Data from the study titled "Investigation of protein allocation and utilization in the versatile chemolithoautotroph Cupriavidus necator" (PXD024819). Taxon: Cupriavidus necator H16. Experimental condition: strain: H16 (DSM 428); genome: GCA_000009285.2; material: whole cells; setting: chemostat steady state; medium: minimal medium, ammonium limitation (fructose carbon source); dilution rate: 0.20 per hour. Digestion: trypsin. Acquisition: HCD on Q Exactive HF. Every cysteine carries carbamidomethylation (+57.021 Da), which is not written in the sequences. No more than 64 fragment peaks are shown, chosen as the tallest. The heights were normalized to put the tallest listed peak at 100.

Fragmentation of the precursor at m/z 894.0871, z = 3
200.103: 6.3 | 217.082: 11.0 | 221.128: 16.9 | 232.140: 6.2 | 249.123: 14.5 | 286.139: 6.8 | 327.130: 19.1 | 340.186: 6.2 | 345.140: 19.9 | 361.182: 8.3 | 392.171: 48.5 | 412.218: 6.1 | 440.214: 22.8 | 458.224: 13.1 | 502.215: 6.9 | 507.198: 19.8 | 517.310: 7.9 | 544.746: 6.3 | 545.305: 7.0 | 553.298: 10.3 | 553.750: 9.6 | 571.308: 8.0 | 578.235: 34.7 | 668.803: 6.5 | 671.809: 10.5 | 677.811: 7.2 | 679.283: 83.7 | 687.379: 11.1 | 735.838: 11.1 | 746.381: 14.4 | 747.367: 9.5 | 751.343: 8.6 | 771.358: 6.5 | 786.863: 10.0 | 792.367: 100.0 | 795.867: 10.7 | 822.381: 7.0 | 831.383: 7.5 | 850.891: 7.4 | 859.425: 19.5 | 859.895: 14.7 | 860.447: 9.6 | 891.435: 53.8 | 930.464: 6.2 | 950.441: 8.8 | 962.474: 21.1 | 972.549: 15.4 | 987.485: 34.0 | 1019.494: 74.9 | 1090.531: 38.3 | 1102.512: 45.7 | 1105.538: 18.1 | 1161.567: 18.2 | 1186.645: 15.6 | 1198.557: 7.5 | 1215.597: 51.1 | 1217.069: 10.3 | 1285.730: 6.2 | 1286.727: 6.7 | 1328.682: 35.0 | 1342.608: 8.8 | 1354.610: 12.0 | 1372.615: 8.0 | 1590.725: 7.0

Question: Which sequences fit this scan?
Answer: {"FTPELLHACESSFAAGAVLTADGCR": 0.99}

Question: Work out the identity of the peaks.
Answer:
ion	m/z
y3	392.171
y4	507.198
y5	578.235
y6	679.283
y7	792.367
y8	891.435
y9	962.474
y10	1019.494
y11	1090.531
y12	1161.567
b2	249.123
b10	1198.557
b12	1372.615
b14	1590.725
b14++	795.867
b15++	831.383
b16++	859.895
b12-H2O	1354.610
b12-H2O++	677.811
b13-H2O++	751.343
b14-H2O++	786.863
b15-H2O++	822.381
b16-H2O++	850.891
a2	221.128
int(AAG)	200.103
int(ES)	217.082
int(PEL)	340.186
int(TADG)	345.140